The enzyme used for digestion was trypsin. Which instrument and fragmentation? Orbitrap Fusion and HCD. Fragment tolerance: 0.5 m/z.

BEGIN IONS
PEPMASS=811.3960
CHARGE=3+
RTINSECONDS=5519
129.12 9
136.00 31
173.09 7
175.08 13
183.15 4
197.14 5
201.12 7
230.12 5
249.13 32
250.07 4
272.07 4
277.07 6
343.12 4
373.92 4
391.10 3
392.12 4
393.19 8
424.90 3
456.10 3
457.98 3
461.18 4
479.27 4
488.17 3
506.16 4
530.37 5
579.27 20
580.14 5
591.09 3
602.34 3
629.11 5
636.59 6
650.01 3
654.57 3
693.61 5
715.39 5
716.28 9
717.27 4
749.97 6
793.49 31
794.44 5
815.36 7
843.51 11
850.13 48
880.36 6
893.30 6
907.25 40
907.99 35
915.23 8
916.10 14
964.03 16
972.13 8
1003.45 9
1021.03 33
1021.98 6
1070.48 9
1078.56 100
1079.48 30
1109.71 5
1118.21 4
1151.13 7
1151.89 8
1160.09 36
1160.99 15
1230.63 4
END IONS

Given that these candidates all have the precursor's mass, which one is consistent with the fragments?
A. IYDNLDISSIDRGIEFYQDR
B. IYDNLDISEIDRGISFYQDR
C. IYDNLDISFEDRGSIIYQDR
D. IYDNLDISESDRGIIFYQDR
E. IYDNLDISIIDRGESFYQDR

IYDNLDISIIDRGESFYQDR, option E. Matched b and y fragment ions: 13 for A, 14 for B, 12 for C, 12 for D and 18 for E.

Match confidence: 99%
Assignments:
- y1, 175.08
- y6, 815.36
- y9^2+, 579.27
- y11^2+, 693.61
- y12^2+, 749.97
- y13^2+, 793.49
- y14^2+, 850.13
- y15^2+, 907.25
- y16^2+, 964.03
- y17^2+, 1021.03
- y18^2+, 1078.56
- y19^2+, 1160.09
- b2, 277.07
- b3, 392.12
- b4, 506.16
- y2-18, 272.07
- b4-18, 488.17
- b5-17, 602.34
- a2, 249.13
- b6-18 or b12^2+, 716.28
- imm Y, 136.00